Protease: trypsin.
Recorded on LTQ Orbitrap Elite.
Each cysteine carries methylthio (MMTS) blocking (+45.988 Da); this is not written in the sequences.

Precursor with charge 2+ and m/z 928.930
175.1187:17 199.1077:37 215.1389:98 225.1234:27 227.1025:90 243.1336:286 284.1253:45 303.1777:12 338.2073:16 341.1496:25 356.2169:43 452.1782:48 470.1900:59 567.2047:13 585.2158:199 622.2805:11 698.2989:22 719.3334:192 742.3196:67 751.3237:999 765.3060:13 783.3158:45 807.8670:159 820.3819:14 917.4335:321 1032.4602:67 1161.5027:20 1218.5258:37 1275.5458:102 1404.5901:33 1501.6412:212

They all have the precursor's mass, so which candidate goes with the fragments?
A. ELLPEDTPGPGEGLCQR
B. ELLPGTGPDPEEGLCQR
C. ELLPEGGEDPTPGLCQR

C

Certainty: secure, 99%
Fragment ions: 175.1187 (y1+) | 199.1077 (int PT) | 215.1389 (a2+) | 225.1234 (b2-H2O+) | 227.1025 (int PE) | 243.1336 (b2+) | 284.1253 (int PEG) | 303.1777 (y2+) | 338.2073 (b3-H2O+) | 356.2169 (b3+) | 452.1782 (y3+) | 470.1900 (int PEGGE) | 585.2158 (int PEGGED) | 622.2805 (y5+) | 719.3334 (y6+) | 742.3196 (y14-H2O++) | 751.3237 (y14++) | 807.8670 (y15++) | 820.3819 (y7+) | 917.4335 (y8+) | 1032.4602 (y9+) | 1161.5027 (y10+) | 1218.5258 (y11+) | 1275.5458 (y12+) | 1404.5901 (y13+) | 1501.6412 (y14+)